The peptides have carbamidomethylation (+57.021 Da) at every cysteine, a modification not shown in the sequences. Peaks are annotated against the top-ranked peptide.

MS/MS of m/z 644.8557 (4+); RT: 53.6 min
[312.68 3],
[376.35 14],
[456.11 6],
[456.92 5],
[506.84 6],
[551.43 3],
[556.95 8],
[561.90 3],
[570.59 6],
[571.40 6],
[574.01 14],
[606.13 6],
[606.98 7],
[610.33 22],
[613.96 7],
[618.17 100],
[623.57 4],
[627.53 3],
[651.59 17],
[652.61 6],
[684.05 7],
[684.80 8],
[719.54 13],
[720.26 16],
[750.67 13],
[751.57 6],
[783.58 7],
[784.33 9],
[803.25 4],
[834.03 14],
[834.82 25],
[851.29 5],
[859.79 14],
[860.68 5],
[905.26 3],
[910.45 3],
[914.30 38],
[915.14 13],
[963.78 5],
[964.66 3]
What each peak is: 684.05 (y11(2+)); 719.54 (y12(2+) +A); 783.58 (y13(2+) +Q); 834.03 (y14(2+) +T); 914.30 (y15(2+) +C); 963.78 (y16(2+) +V); 651.59 (b7); 910.45 (b9 +VC); 570.59 (b11(2+) +TQ); 750.67 (b8 or y20(3+)); 652.61 (b7 M+1)
Best match: AVRPGGIVCTQAESLWLHLDIIK
Confidence in the match: 90%
Elemental formula: C116H190N32O32S | Calculated mass: 2575.3945 Da | Error: -0.3 ppm | Matched intensity: 28% | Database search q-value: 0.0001 | From protein: spermidine synthase (CHLRE_12g558450v5, A8JGX0) | Residues: 196-218 | Organism: Chlamydomonas reinhardtii | Residues the ladder does not order: A1-I7, E13-K23

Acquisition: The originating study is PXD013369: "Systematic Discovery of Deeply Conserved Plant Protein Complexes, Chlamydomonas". Species of origin: Chlamydomonas reinhardtii. Recorded for this sample: run type: fraction series; material: whole cells; fraction: 50. enzyme=trypsin. Fragment ions were generated by CID. Expect fragment mass errors of up to 0.5 m/z.